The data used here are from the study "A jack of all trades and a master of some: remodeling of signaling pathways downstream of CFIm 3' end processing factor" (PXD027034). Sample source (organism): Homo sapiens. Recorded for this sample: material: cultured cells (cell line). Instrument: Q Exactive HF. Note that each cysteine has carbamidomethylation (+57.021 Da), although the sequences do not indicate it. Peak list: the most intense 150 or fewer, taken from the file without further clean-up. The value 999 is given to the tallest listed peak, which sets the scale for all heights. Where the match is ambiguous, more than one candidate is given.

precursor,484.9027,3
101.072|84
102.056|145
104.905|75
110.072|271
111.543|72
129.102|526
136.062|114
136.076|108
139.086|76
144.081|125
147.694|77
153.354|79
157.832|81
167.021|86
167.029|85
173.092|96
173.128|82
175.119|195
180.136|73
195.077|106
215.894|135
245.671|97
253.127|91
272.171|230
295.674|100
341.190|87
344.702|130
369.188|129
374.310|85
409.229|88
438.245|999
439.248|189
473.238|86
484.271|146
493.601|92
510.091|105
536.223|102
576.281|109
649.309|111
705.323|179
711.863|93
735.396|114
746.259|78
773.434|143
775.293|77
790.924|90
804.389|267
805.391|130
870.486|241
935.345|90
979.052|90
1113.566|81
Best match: KTQM[+15.9949]AEVLPS[+79.9663]PR
Confidence: 99%
Alternatives: none in contention
Modified residues: oxidation on M4 and phosphorylation on S10
Formula: C58H102N17O22PS
Matched intensity: 39%
Bond coverage: 7 of 11
Protein match: DNA topoisomerase 2-alpha (TOP2A, P11388)
Position in protein: 1204-1215
Organism: Homo sapiens
Order taken from the database: K1-M4, P9-S10
Annotated peaks:
  175.119 y1
  272.171 y2
  536.223 y4
  649.309 y5
  253.127 b4^2+
  576.281 b5
  705.323 b6
  804.389 b7
  438.245 y4-H3PO4
  439.248 int EVLP
  101.072 immonium Q
  102.056 immonium E
  805.391 b7 iso1